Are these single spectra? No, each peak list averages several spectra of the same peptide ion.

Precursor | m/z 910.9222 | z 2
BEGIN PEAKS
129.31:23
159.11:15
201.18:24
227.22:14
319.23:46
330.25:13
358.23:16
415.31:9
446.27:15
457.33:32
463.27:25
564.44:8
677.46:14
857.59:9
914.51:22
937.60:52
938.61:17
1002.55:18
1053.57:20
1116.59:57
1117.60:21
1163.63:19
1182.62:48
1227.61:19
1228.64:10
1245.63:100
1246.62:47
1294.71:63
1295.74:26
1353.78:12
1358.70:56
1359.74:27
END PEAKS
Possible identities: {"DFSLIEDSFM(ox)STIGSR": "fairly high, 90%"}
Modified residues: oxidation on M10
Calculated mass: 1819.8298 Da
Intensity explained: 52%
Stretches of unproven order: D1-L4, D7-S8, F9-I13, G14-R16
Marked peaks: 319.23 y3; 415.31 y4-NH3; 446.27 b4-NH3; 463.27 b4; 677.46 a6; 914.51 y8; 1116.59 y10; 1117.60 y10 isotope; 1227.61 y11-H2O; 1228.64 y11-H2O isotope; 1245.63 y11; 1246.62 y11 isotope; 1358.70 y12; 1359.74 y12 isotope

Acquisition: Organism(s): Zea mays. Fragmentation mode: HCD. Fragment m/z values are accurate only to about 0.5.